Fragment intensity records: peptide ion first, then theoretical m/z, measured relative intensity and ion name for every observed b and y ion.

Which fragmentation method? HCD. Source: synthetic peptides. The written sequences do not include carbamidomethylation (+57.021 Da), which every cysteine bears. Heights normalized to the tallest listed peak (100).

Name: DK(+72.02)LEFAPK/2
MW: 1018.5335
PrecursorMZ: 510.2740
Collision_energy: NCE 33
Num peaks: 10
147.113 39 y1
244.166 100 y2
315.203 23 y3
316.150 41 b2
429.234 13 b3
452.761 5 y7++
462.271 18 y4
558.277 3 b4
591.314 37 y5
704.398 79 y6

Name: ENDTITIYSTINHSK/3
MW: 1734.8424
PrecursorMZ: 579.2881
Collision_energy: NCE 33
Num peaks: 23
147.113 23 y1
234.145 11 y2
244.093 6 b2
299.669 1 y5++
350.193 3 y6++
359.120 3 b3
371.204 19 y3
393.709 7 y7++
460.167 5 b4
475.241 18 y8++
485.247 29 y4
531.783 4 y9++
573.251 2 b5
582.306 9 y10++
598.331 17 y5
638.848 3 y11++
674.299 2 b6
699.378 27 y6
786.410 73 y7
795.376 4 b14++
949.474 100 y8
1062.558 18 y9
1163.605 21 y10

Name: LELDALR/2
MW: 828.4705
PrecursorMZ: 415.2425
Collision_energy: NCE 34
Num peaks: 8
175.119 100 y1
243.134 35 b2
288.203 18 y2
294.179 3 y5++
359.240 64 y3
474.267 31 y4
587.351 76 y5
716.394 35 y6

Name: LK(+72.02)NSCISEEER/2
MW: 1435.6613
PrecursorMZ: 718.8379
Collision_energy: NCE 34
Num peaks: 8
175.119 88 y1
304.162 38 y2
314.207 95 b2
428.250 26 b3
433.204 24 y3
562.247 13 y4
649.279 100 y5
762.363 46 y6

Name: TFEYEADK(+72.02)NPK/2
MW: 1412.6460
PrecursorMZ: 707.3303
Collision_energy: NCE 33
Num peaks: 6
147.113 100 y1
244.166 16 y2
249.123 65 b2
378.166 39 b3
541.229 10 b4
670.272 10 b5

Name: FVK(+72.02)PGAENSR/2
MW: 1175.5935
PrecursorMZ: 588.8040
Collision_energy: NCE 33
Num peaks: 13
175.119 12 y1
247.144 18 b2
365.678 10 y7++
376.194 5 y3
401.211 2 b7++
447.260 32 b3
458.232 4 b8++
465.736 6 y8++
505.237 2 y4
576.274 1 y5
633.295 11 y6
730.348 100 y7
930.464 8 y8

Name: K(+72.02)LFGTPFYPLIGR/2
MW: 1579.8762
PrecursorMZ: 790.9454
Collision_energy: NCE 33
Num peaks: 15
175.119 28 y1
232.140 17 y2
314.207 35 b2
345.224 4 y3
461.276 29 b3
481.777 5 y8++
518.297 3 b4
555.361 34 y5
718.425 12 y6
865.493 6 y7
962.546 100 y8
1063.594 11 y9
1120.615 41 y10
1267.683 68 y11
1380.767 8 y12

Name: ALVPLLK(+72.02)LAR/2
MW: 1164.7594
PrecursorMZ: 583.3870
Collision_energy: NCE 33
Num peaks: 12
175.119 6 y1
185.128 45 b2
246.156 2 y2
359.240 3 y3
404.271 2 b7++
441.792 44 y7++
491.326 2 y8++
559.356 9 y4
672.440 24 y5
785.524 14 y6
882.577 100 y7
981.646 6 y8

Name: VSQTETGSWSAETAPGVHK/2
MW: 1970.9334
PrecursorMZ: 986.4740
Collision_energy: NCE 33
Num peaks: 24
147.113 4 y1
187.108 3 b2
284.172 28 y2
315.166 5 b3
383.240 2 y3
416.214 10 b4
440.262 3 y4
537.314 100 y5
545.257 2 b5
608.352 19 y6
646.304 1 b6
703.326 1 b7
709.399 15 y7
714.349 1 y14++
790.358 2 b8
838.442 12 y8
909.479 16 y9
996.511 33 y10
1182.590 18 y11
1269.622 13 y12
1326.644 28 y13
1427.691 25 y14
1556.734 7 y15
1657.782 7 y16

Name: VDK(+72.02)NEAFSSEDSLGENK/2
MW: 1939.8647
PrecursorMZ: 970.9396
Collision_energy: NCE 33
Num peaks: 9
147.113 20 y1
261.156 27 y2
415.219 61 b3
447.220 60 y4
978.437 35 y9
1065.469 100 y10
1212.538 83 y11
1283.575 44 y12
1526.661 35 y14